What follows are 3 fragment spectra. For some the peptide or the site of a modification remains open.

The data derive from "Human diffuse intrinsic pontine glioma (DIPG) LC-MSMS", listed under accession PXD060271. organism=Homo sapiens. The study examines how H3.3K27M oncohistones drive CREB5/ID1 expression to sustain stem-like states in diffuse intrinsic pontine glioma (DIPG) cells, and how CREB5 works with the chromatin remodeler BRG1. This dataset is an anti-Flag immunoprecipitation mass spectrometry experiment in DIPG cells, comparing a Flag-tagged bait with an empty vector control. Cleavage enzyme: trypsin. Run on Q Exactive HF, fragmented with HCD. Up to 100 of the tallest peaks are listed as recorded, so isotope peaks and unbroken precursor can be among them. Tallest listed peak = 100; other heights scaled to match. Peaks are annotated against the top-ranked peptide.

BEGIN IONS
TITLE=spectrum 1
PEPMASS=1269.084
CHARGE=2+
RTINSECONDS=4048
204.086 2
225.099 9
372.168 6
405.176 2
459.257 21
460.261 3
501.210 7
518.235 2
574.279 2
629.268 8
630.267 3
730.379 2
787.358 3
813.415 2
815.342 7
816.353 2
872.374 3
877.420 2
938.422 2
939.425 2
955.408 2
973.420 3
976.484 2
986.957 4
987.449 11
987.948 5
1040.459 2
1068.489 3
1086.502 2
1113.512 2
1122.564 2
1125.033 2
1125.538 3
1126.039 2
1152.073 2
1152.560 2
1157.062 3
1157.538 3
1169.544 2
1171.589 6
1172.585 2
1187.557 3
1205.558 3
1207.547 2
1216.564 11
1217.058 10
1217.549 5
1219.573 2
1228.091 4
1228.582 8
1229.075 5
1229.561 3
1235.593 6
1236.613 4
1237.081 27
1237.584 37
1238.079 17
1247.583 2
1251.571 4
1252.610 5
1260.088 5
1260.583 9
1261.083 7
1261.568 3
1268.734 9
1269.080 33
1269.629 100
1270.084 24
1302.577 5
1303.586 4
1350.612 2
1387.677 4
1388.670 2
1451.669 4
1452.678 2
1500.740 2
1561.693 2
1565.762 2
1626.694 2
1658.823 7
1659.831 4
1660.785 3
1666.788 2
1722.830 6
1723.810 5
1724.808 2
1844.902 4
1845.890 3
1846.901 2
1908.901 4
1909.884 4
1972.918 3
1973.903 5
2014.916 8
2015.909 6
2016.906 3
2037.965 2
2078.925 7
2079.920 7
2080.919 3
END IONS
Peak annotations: nothing assigned
Peptide candidates: none found

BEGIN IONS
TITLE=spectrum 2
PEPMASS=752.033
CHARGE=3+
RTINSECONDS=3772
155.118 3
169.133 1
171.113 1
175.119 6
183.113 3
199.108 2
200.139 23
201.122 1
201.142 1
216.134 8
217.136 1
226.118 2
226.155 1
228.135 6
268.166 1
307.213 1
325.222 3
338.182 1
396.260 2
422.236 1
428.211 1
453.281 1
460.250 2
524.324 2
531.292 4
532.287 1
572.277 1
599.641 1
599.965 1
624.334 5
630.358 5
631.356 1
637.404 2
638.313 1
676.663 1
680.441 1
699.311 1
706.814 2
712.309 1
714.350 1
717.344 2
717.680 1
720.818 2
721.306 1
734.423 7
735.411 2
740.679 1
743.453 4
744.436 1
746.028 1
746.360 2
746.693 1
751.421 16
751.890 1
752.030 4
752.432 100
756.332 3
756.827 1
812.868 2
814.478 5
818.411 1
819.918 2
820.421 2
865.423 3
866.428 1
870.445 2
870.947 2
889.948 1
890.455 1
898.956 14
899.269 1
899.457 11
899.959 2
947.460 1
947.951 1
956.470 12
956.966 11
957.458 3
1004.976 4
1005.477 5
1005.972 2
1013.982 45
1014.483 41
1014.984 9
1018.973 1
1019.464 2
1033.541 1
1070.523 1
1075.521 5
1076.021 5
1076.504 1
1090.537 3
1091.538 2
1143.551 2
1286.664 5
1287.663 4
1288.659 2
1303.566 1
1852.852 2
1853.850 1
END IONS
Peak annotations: y1+ +R 175.119, y4+ +GID 460.250, y5+ +A 531.292, y6+ +V 630.358, y8+ +AL 814.478, y15++ 819.918, y16++ +T 870.445, y17++ +G 898.956, y18++ +D 956.470, y19++ +D 1013.982, y20++ +I 1070.523, b2+ +NI 228.135, b12+ 1303.566, b13++ +H 720.818, b14++ +A 756.332, b15++ +L 812.868, y17-H2O++ 889.948, y18-H2O++ 947.460, y18-NH3++ 947.951, y19-H2O++ 1004.976, a2+ 200.139, precursor-H2O+++ 746.028, precursor-NH3+++ 746.360, precursor+++ 752.030, int VA 171.113, a2+ 13C 201.142, y6+ 13C 631.356, precursor-NH3+++ 13C 746.693, b14++ 13C 756.827, y15++ 13C 820.421, y16++ 13C 870.947, y17-H2O++ 13C 890.455, y17++ 13C 899.457, y17++ 13C2 899.959, y18++ 13C 956.966, y19-H2O++ 13C 1005.477, y19-H2O++ 13C2 1005.972, y19++ 13C 1014.483, y19++ 13C2 1014.984
Peptide candidates: {"NIDDGTSD(-18.01)RPYSHALVAGIDR": "toss-up, 55%", "NIDDGTS(-18.01)DRPYSHALVAGIDR": "long shot, 25%", "NIDDGTSDRPYS(-18.01)HALVAGIDR": "long shot, 5%", "other": "long shot, 15%"}
The site of the modification is ambiguous.

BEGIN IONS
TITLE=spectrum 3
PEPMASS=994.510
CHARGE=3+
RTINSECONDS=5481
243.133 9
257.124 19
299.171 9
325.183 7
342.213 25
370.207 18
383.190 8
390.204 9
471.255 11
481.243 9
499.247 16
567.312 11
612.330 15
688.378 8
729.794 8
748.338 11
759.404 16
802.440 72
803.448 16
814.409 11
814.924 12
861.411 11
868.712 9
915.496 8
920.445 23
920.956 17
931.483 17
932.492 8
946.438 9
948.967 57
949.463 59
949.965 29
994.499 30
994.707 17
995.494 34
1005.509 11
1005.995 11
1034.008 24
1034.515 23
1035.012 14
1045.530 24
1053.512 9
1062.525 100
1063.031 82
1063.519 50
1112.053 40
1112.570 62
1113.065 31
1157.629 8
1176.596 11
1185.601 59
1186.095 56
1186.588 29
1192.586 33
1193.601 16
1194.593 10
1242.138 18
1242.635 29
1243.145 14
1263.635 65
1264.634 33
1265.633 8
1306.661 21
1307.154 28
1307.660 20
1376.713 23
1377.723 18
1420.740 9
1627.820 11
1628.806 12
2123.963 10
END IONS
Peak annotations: y8+ 802.440, y9+ +E 931.483, y10+ +N 1045.530, y11+ +F 1192.586, y12+ +A 1263.635, y13+ +I 1376.713, y15+ +GH(+57.02) 1627.820, y15++ 814.409, y17++ +PD 920.445, y18++ +G 948.967, y19++ +I 1005.509, y20++ +G 1034.008, y21++ +G 1062.525, y22++ +V 1112.053, y23++ +F 1185.601, y24++ +L 1242.138, y25++ +E 1306.661, b4+ 257.124, b5+ +I 370.207, b6+ +E 499.247, b7+ +L 612.330, b8+ +F 759.404, b10+ +VG 915.496, y21-H2O++ 1053.512, y23-H2O++ 1176.596, b6-H2O+ 481.243, a5+ 342.213, a6+ 471.255, int IE 243.133, int AGGI 299.171, int IGPD 383.190, int ELF 390.204, y8+ 13C 803.448, y9+ 13C 932.492, y18++ 13C 949.463, y18++ 13C2 949.965, y20++ 13C 1034.515, y20++ 13C2 1035.012, y21++ 13C 1063.031, y23++ 13C 1186.095, y23++ 13C2 1186.588, y24++ 13C 1242.635, y24++ 13C2 1243.145, y12+ 13C 1264.634, y12+ 13C2 1265.633, y25++ 13C 1307.154, y25++ 13C2 1307.660, y13+ 13C 1377.723
Peptide candidates: {"AAGGIELFVGGIGPDGH(+57.02)IAFNEPGSSLVSR": "likely, 70%", "other": "long shot, 30%"}